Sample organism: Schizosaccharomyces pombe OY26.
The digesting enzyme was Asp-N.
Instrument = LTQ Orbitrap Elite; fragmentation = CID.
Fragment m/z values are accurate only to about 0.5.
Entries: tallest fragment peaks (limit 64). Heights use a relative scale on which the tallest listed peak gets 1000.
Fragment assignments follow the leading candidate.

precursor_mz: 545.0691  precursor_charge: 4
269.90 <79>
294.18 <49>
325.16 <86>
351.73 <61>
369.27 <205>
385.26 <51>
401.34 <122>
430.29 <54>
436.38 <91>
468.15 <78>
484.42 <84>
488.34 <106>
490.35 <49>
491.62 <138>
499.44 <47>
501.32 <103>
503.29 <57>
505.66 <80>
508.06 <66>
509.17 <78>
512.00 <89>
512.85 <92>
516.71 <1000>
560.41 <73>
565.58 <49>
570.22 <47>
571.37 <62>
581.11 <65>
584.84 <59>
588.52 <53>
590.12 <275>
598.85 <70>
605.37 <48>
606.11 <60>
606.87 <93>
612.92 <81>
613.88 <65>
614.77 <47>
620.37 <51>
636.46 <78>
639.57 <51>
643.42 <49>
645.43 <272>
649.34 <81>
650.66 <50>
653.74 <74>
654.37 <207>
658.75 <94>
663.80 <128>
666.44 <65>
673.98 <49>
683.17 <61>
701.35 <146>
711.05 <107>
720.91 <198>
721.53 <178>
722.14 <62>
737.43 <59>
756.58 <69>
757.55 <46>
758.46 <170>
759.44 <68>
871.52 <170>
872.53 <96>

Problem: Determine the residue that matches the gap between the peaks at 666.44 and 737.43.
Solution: gap=70.99; residue=alanine (A); residue mass=71.04

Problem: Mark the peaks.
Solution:
369.27	y6++
385.26	b3
401.34	y3
436.38	b7++ or y11+++
512.00	y13+++
590.12	y10++
649.34	y5-NH3
654.37	y11++ or b11-H2O++
663.80	b11++
666.44	y5
720.91	b12++
737.43	y6
756.58	b13++
758.46	b6
759.44	b6 13C
871.52	b7
872.53	b7 13C

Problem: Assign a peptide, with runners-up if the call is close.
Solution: DLRPYLLKLNVDAQHRLL [near certain]

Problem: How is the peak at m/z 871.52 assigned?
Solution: The ion observed at m/z 871.52 is b7. It represents the first 7 residues (DLRPYLL), charge 1+.

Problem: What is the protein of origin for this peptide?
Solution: N-terminal acetyltransferase B complex subunit arm1 (arm1, Q9Y809), residues 300 to 317.

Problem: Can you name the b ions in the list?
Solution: b3, b6, b7, b11, b12 and b13.